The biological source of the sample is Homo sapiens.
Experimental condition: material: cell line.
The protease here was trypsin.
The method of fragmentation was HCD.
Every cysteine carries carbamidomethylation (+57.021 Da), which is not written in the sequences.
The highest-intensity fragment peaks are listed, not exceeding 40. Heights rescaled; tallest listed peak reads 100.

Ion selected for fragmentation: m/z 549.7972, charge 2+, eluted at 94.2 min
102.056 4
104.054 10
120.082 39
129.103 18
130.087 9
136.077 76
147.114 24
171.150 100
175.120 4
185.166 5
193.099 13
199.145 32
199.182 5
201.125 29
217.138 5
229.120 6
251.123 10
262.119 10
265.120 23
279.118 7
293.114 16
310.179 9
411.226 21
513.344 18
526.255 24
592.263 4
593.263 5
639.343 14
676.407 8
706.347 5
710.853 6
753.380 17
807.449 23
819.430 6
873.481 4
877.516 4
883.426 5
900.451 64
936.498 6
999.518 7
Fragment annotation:
147.114	y1 +K
310.179	y2 +Y
411.226	y3 +T
526.255	y4 +N(+0.98)
639.343	y5 +L
753.380	y6 +N
900.451	y7 +F
999.518	y8 +V
199.145	b2 +VV
129.103	y1-H2O
130.087	y1-NH3
883.426	y7-NH3
171.150	a2
201.125	internal LN(+0.98)-CO
229.120	internal LN(+0.98)
262.119	internal FN
265.120	internal TY
120.082	Imm-F
136.077	Imm-Y
Sequences that fit:
1) VVFNLN(+0.98)TYK, almost certain
Monoisotopic mass: 1097.5757 Da; Precursor mass error: +3.8 ppm; From protein: Integrin alpha-2 (ITGA2, P17301); Order taken from the database: none